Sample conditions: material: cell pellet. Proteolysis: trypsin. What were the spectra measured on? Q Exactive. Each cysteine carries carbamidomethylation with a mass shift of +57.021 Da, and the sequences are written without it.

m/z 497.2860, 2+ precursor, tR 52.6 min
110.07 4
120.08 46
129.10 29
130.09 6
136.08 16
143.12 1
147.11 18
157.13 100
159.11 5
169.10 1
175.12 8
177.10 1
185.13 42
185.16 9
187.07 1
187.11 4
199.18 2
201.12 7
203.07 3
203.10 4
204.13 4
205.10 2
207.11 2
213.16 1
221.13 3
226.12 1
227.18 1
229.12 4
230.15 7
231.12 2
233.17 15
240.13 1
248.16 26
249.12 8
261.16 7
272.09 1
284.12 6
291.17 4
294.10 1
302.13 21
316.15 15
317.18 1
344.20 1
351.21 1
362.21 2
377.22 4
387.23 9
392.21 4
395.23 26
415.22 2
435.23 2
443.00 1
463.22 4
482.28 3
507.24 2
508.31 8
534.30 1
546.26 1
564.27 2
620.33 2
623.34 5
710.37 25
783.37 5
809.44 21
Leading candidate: ALVSDIFTK
Chance of being right: 0.99
PTMs: none
Elemental formula: C46H76N10O14
Calculated monoisotopic mass: 992.5542 Da
Precursor error: +3.2 ppm
Matched intensity: 84%
Bond coverage: 7 of 8
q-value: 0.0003
From protein: ABC transporter, solute-binding protein (FUT82_12855, A0A0B7H1U7)
Residues: 195-203
Measured neutral mass: 992.557 Da
Explained peaks: imm(F) (120.08), y1-H2O (129.10), y1-NH3 (130.09), y1 (147.11), a2 (157.13), VS-CO internal (159.11), VS-H2O internal (169.10), b2 (185.13), LV-CO internal (185.16), VS internal (187.11), DI-CO internal (201.12), SD internal (203.07), LV internal (213.16), FT-CO internal (221.13), DI internal (229.12), y2-H2O (230.15), FT-H2O internal (231.12), IF-CO internal (233.17), y2 (248.16), FT internal (249.12), IF internal (261.16), VSD-H2O internal (284.12), VSD internal (302.13), SDI internal (316.15), IFT-H2O internal (344.20), IFT internal (362.21), y3-H2O (377.22), y3 (395.23), LVSD internal (415.22), SDIF internal (463.22), y4 (508.31), y5 (623.34), y6 (710.37), y7 (809.44)